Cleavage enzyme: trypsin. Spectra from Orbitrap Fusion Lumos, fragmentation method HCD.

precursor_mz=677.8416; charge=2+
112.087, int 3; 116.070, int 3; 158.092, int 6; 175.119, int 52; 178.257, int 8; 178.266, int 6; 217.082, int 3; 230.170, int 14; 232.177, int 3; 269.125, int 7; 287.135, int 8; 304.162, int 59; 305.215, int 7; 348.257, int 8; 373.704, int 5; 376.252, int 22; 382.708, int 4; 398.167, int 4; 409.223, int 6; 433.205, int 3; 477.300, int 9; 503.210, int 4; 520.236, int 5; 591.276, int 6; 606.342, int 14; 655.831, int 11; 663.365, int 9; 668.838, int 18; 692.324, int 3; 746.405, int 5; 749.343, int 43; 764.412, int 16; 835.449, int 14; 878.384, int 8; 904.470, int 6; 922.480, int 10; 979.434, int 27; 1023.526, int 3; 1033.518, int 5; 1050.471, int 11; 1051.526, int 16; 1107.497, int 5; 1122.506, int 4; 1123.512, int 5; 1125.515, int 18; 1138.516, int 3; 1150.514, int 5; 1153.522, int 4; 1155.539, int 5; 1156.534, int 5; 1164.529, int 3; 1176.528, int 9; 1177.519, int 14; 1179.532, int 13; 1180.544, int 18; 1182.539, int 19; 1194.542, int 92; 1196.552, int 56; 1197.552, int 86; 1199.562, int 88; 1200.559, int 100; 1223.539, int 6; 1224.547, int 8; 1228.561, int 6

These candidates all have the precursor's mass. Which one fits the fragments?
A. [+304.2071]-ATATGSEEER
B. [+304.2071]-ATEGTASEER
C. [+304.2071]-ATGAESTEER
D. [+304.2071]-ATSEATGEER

Choice B, [+304.2071]-ATEGTASEER.

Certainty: 0.99
Ion assignments: 175.119 is y1+ | 304.162 is y2+ | 433.205 is y3+ | 520.236 is y4+ | 591.276 is y5+ | 692.324 is y6+ | 749.343 is y7+ | 878.384 is y8+ | 979.434 is y9+ | 376.252 is b1+ | 477.300 is b2+ | 606.342 is b3+ | 663.365 is b4+ | 764.412 is b5+ | 835.449 is b6+ | 922.480 is b7+ | 1051.526 is b8+ | 158.092 is y1-NH3+ | 287.135 is y2-NH3+ | 503.210 is y4-NH3+ | 746.405 is b5-H2O+ | 904.470 is b7-H2O+ | 1033.518 is b8-H2O+ | 348.257 is a1+ | 1023.526 is a8+ | 668.838 is precursor-H2O++ | 112.087 is immonium R-NH3 | 305.215 is tag ion